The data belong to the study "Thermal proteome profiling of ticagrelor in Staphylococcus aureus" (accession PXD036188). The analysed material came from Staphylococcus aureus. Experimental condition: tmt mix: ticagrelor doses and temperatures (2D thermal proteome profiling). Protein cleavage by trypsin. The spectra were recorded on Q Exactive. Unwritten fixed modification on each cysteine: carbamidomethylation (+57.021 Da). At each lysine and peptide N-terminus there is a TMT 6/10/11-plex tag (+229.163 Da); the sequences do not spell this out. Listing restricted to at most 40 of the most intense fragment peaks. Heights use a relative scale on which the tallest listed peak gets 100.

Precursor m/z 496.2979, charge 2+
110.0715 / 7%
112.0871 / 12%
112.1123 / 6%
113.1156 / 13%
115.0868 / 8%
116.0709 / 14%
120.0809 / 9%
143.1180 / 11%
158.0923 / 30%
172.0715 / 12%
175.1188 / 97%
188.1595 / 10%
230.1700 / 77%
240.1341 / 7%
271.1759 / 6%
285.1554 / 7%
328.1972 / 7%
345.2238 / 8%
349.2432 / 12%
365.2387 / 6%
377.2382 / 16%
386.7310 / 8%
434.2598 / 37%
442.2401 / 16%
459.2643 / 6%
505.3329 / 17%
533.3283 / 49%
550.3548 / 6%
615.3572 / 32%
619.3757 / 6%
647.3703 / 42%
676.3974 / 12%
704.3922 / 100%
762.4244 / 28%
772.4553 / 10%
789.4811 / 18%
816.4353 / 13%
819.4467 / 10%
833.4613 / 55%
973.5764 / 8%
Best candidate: FGVNGIR (prob. 0.99)
Elemental formula: C42[13C]4H75N12[15N]O11 | Error: -0.1 ppm | Intensity explained: 72% | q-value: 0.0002 | From protein: 6-phospho-beta-galactosidase (lacG, P11175) | Position in protein: 66-72 | Observed mass: 990.581 Da | Order not fixed by the main ion series: none
Fragment annotation: 704.3922 b5+; 175.1188 y1+; 230.1700 tag ion; 533.3283 b3+; 647.3703 b4+; 434.2598 b2+; 615.3572 y6+; 158.0923 y1-NH3+; 505.3329 a3+; 377.2382 b1+; 442.2401 y4-NH3+; 349.2432 a1+; 676.3974 a5+; 172.0715 internal-NG; 112.0871 R-NH3 immonium; 120.0809 F immonium; 345.2238 y3+; 328.1972 y3-NH3+; 285.1554 internal-NGI; 271.1759 y2-NH3+; 459.2643 y4+; 619.3757 a4+